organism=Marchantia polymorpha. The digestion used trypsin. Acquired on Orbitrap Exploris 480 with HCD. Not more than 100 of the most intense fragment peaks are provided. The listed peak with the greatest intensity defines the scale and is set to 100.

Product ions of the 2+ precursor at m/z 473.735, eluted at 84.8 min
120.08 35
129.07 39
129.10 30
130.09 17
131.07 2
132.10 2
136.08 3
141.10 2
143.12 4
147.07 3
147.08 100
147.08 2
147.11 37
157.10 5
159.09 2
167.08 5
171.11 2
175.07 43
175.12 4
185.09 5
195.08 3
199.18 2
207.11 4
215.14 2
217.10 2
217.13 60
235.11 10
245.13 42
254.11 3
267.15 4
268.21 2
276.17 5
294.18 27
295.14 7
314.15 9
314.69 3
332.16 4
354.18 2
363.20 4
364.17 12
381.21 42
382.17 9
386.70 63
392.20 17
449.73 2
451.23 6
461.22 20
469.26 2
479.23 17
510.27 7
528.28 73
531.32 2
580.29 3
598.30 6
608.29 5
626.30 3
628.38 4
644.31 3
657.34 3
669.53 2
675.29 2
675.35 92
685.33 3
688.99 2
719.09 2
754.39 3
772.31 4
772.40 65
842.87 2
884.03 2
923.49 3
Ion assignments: 147.11 = y1+; 294.18 = y2+; 381.21 = y3+; 528.28 = y4+; 675.35 = y5+; 772.40 = y6+; 386.70 = y6++; 175.07 = b2+; 129.10 = y1-H2O+; 130.09 = y1-NH3+; 276.17 = y2-H2O+; 363.20 = y3-H2O+; 510.27 = y4-H2O+; 657.34 = y5-H2O+; 754.39 = y6-H2O+; 254.11 = b3-H2O+; 147.08 = a2+; 157.10 = internal-SP-CO; 167.08 = internal-SP-H2O; 185.09 = internal-SP; 207.11 = internal-FS-CO; 217.10 = internal-FS-H2O; 217.13 = internal-PF-CO; 235.11 = internal-FS; 245.13 = internal-PF; 267.15 = internal-FF-CO; 295.14 = internal-FF; 314.15 = internal-SPF-H2O; 332.16 = internal-SPF; 364.17 = internal-FFS-H2O; 382.17 = internal-FFS; 392.20 = internal-PFF; 479.23 = internal-SPFF; 626.30 = internal-PFFSF; 120.08 = F immonium
Sequences that fit:
1. SSPFFSFK (prob. 99%)
Chemical formula: C47H63N9O12
Intensity explained: 85%
Bonds covered: 6 of 7
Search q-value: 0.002
Species: Marchantia polymorpha
Neutral mass: 945.455 Da
Residues whose order the peaks leave open: none